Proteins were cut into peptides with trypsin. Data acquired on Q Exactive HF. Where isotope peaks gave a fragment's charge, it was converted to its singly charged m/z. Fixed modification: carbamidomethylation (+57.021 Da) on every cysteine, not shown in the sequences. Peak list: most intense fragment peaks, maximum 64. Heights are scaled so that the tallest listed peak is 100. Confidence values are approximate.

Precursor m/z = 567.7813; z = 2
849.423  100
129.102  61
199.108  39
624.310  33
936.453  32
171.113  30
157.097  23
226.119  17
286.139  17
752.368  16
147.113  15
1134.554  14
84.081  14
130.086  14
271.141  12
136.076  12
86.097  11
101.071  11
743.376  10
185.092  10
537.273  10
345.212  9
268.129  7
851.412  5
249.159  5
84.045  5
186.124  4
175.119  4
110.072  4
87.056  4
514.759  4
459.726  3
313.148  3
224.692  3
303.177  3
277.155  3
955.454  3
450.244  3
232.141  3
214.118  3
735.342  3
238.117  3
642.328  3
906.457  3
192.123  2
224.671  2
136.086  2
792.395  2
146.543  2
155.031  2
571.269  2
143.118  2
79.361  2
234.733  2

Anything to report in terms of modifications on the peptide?
The answer is no.

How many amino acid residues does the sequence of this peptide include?
Residue count: 11.

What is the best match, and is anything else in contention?
TPSPQSSFAGR
Match confidence: high, 99%
Lower-ranked matches: none in contention

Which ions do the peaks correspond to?
m/z 849.423: y8
m/z 199.108: b2
m/z 624.310: y6
m/z 936.453: y9
m/z 171.113: a2
m/z 157.097: PS-28 internal
m/z 226.119: PQ internal
m/z 286.139: b3
m/z 752.368: y7
m/z 1134.554: p
m/z 101.071: immonium Q
m/z 185.092: PS internal
m/z 537.273: y5
m/z 268.129: b3-18
m/z 84.045: immonium Q-17
m/z 175.119: y1
m/z 459.726: y9-18^2
m/z 313.148: SPQ internal
m/z 303.177: y3
m/z 450.244: y4
m/z 232.141: y2
m/z 735.342: y7-17

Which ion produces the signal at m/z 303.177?
The ion at m/z 303.177 is y3, corresponding to the last 3 residues (AGR), charge 1+.

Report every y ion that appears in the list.
y1, y2, y3, y4, y5, y6, y7, y8 and y9.